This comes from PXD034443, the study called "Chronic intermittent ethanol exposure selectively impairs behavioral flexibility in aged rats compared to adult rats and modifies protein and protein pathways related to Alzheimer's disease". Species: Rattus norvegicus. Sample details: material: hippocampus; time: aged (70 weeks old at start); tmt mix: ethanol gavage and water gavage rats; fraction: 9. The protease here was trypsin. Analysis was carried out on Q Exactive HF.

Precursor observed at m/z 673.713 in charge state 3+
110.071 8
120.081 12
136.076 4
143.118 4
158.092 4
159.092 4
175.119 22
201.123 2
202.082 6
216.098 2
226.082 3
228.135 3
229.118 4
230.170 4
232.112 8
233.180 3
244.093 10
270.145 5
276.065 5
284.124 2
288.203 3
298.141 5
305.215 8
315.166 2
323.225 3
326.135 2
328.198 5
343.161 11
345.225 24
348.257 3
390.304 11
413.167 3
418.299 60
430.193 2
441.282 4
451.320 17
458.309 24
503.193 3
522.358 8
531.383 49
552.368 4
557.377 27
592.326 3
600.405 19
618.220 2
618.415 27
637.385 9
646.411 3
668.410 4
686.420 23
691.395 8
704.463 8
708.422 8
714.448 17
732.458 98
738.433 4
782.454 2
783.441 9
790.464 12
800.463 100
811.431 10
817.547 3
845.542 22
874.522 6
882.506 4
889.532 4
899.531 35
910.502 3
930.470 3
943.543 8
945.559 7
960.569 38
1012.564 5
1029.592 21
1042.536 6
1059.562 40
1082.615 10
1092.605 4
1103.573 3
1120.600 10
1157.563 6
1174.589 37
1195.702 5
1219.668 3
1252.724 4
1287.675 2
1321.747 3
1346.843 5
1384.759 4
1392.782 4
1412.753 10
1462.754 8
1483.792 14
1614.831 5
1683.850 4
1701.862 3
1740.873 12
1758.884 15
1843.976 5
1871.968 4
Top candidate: (+304.21)-IISNLDC(+57.02)VNEVIGIR, 0.99
Modified residues: a TMTpro tag on the N-terminus and carbamidomethylation on C7; Formula: C81[13C]7H152N22[15N]2O27S; Calculated mass: 2018.1155 Da; Explained intensity: 73%; Bond coverage: 14 of 14; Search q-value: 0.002; Peptide ends: one end was not made by the enzyme; Residues the ladder does not order: none
Peak assignments:
- y1, 175.119
- y2, 288.203
- y3, 345.225
- y4, 458.309
- y5, 557.377
- y6, 686.420
- y7, 800.463
- y8, 899.531
- y9, 1059.562
- y10, 1174.589
- y11, 1287.675
- b1, 418.299
- b2, 531.383
- b3, 618.415
- b4, 732.458
- b5, 845.542
- b6, 960.569
- b7, 1120.600
- b8, 1219.668
- b10, 1462.754
- y1-NH3, 158.092
- y3-NH3, 328.198
- y4-NH3, 441.282
- y6-H2O, 668.410
- y7-H2O, 782.454
- y7-NH3, 783.441
- y8-NH3, 882.506
- y9-NH3, 1042.536
- y10-NH3, 1157.563
- b3-H2O, 600.405
- b4-H2O, 714.448
- b6-NH3, 943.543
- b7-NH3, 1103.573
- a1, 390.304
- a4, 704.463
- a5, 817.547
- a7, 1092.605
- int IS, 201.123
- int SN, 202.082
- int NE-CO, 216.098
- int NE-H2O, 226.082
- int NL, 228.135
- int LD, 229.118
- int NE, 244.093
- int DC(+57.02), 276.065
- int ISN, 315.166
- int NLD, 343.161
- int SNLD, 430.193
- int NLDC(+57.02), 503.193
- tag ion, 305.215